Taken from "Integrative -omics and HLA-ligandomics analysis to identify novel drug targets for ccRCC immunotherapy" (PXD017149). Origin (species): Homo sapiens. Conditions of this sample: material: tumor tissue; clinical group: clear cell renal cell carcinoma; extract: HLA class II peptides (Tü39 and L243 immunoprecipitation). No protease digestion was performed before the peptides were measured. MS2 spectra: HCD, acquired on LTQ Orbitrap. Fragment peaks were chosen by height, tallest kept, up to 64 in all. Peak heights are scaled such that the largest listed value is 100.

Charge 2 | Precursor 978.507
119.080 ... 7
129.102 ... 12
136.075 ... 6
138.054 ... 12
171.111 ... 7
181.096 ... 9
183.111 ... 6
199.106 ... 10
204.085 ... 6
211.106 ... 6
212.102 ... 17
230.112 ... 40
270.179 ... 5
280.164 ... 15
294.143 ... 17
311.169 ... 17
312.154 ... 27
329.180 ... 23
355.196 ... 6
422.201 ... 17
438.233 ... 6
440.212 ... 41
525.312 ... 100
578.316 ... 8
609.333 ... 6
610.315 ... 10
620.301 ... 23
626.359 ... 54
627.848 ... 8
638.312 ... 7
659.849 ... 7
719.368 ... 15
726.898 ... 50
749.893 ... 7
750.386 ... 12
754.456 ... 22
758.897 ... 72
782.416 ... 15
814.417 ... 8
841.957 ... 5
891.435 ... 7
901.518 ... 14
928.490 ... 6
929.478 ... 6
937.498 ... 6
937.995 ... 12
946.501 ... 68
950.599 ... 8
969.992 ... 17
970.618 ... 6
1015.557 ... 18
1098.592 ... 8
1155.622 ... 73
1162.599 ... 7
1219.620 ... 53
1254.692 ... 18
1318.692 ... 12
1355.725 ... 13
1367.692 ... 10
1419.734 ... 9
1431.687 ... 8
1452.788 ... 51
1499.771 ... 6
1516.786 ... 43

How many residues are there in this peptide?
Its length is 18 residues.

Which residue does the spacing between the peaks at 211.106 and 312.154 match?
The separation is 101.048, consistent with threonine (T) at residue mass 101.048.

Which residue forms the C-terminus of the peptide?
Valine (V)

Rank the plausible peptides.
[Gln->pyro-Glu]-QVTQPTVGM[Oxidation]NFKTPRGPV
Confidence: 99%
Also possible: nothing close

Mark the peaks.
int. PT-CO: 171.111
int. PT-H2O: 181.096
a(2): 183.111
int. PT: 199.106
b(2): 211.106
int. TQ-H2O: 212.102
int. TQ: 230.112
b(3)-H2O: 294.143
int. VTQ-H2O: 311.169
b(3): 312.154
int. VTQ: 329.180
int. PTVG: 355.196
b(4)-H2O: 422.201
b(4): 440.212
y(5): 525.312
y(11)-CH4SO^2: 578.316
y(6)-NH3: 609.333
y(11)^2: 610.315
b(6)-H2O: 620.301
y(6): 626.359
y(12)-CH4SO^2: 627.848
b(6): 638.312
y(12)^2: 659.849
b(7)-H2O: 719.368
y(14)-CH4SO^2: 726.898
y(14)-H2O^2: 749.893
y(14)-NH3^2: 750.386
y(7): 754.456
y(14)^2: 758.897
y(15)-NH3^2: 814.417
y(8): 901.518
parent-CH4SO^2: 946.501
parent-NH3^2: 969.992
y(9): 1015.557
y(11)-CH4SO: 1155.622
y(10): 1162.599
y(11): 1219.620
y(12)-CH4SO: 1254.692
y(12): 1318.692
b(13)-CH4SO: 1367.692
y(13): 1419.734
b(13): 1431.687
y(14)-CH4SO: 1452.788
y(14)-NH3: 1499.771
y(14): 1516.786

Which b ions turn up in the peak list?
b2, b3, b4, b6 and b13.